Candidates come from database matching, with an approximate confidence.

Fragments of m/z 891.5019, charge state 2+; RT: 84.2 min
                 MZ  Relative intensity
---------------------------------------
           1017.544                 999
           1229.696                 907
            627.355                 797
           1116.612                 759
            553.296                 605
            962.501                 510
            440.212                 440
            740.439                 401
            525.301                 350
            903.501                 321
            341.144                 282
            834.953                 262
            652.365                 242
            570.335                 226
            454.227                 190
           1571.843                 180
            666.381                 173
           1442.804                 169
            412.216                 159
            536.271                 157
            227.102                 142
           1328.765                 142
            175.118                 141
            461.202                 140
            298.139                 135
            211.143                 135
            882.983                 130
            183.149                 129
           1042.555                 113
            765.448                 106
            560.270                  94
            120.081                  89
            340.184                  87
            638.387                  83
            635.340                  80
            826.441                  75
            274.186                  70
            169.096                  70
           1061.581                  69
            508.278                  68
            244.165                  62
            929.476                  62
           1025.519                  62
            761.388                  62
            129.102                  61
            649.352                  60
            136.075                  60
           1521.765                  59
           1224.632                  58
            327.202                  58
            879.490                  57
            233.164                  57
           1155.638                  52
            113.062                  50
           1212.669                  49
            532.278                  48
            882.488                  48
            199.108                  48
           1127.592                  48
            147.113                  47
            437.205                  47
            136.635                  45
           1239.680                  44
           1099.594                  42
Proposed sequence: IPENVLVNYIGPAQVR
ID confidence: 0.99
Chemical formula: C81H132N22O23; Calculated mass: 1780.9836 Da; Precursor mass error: +3.2 ppm; Bond coverage: 13 of 15
Annotation:
imm(Y)	136.075
internal-PA	169.096
y1	175.118
a2	183.149
internal-PE-CO	199.108
b2	211.143
internal-PE	227.102
y2	274.186
internal-NVL	327.202
b3	340.184
internal-PEN	341.144
b4-NH3	437.205
internal-PENV	440.212
b4	454.227
a5	525.301
b5-NH3	536.271
b5	553.296
y5	570.335
y6	627.355
a6	638.387
b6-NH3	649.352
internal-PENVLV	652.365
b6	666.381
y7	740.439
b7	765.448
y15-NH3++	826.441
y15++	834.953
b8	879.490
precursor-H2O++	882.488
precursor-NH3++	882.983
y8	903.501
y9	1017.544
b9-NH3	1025.519
b9	1042.555
y10-NH3	1099.594
y10	1116.612
b10	1155.638
b11	1212.669
y11	1229.696
y12	1328.765
y13	1442.804
y14	1571.843

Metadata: Sample: Marchantia polymorpha. The sample: run type: fraction series; material: thallus with rhizoids; pooled conditions: Tak-1, Tak-2, Mpfer-1, Mpmri-1; extract: strong cation exchange fractionation; fraction: SCX fraction 6. Digestion enzyme: trypsin. Data were collected with HCD fragmentation on Q Exactive Plus.